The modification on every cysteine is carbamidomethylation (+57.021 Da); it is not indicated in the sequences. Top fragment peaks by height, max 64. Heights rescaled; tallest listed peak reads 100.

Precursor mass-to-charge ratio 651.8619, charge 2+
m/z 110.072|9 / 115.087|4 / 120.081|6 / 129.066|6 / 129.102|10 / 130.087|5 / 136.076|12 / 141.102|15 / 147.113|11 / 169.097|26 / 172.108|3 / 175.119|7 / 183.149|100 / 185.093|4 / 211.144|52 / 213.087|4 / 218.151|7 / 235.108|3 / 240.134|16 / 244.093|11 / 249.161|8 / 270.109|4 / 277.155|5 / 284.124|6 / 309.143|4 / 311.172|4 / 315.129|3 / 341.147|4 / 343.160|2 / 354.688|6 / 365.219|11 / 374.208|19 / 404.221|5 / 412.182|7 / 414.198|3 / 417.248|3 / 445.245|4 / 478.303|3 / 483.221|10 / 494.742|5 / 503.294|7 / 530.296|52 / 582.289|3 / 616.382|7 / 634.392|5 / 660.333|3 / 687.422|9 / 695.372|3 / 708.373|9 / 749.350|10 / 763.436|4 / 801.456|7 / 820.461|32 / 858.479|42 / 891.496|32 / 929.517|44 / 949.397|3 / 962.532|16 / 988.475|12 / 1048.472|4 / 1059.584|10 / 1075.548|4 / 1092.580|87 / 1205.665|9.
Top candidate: PIYAGNAIQTVR (99%)
Calculated monoisotopic mass: 1301.7092 Da; Matched intensity: 52%; Bond coverage: 9 of 11; Measured neutral mass: 1301.709 Da; Order not fixed by the main ion series: Q9-V11
Ion assignments: 175.119 y1, 503.294 y4, 616.382 y5, 687.422 y6, 801.456 y7, 858.479 y8, 929.517 y9, 1092.580 y10, 1205.665 y11, 211.144 b2, 374.208 b3, 445.245 b4, 1075.548 y10-NH3, 183.149 a2, 417.248 a4, 129.066 internal AG, 235.108 internal YA, 249.161 internal IY-CO, 277.155 internal IY, 136.076 imm(Y)

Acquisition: The sample originates from Methylocystis hydrogenophila. Protease used: trypsin. MS used: Q Exactive.